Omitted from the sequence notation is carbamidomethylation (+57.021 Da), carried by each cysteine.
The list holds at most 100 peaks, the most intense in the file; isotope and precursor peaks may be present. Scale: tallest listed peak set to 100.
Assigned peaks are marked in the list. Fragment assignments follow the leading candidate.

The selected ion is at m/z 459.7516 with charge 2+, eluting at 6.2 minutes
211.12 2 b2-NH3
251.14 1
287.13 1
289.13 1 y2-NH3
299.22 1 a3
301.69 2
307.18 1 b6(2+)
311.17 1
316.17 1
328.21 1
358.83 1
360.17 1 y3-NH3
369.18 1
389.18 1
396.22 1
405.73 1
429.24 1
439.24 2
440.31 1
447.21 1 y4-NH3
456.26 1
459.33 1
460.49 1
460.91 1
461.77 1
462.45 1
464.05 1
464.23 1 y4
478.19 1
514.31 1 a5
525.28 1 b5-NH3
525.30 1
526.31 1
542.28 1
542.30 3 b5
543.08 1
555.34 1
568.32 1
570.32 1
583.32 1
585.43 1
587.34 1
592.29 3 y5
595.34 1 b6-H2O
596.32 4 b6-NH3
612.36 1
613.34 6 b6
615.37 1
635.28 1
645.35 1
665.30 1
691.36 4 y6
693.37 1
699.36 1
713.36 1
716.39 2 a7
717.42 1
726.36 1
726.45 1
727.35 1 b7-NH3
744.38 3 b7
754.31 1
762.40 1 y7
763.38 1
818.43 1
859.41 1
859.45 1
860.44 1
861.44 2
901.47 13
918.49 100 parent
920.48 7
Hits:
* RAVQSAMR: very strong, 99%
Modified residues: none | Chemical formula: C36H67N15O11S | Precursor mass error: +2.3 ppm | Explained intensity: 70% | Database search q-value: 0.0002 | Protein: Small ribosomal subunit protein uS3 (rpsC, Q57CR4) | Location: 136-143 | Observed mass: 917.489 Da | Residues the ladder does not order: none

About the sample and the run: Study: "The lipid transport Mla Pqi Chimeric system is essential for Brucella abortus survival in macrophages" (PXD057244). The analysed material came from Brucella abortus. The sample: material: cell lysate; extract: Strep-tag affinity pull-down of MpcA (MagStrep XT beads). Proteolysis: trypsin. The mass spectrometer used for acquisition was timsTOF Pro.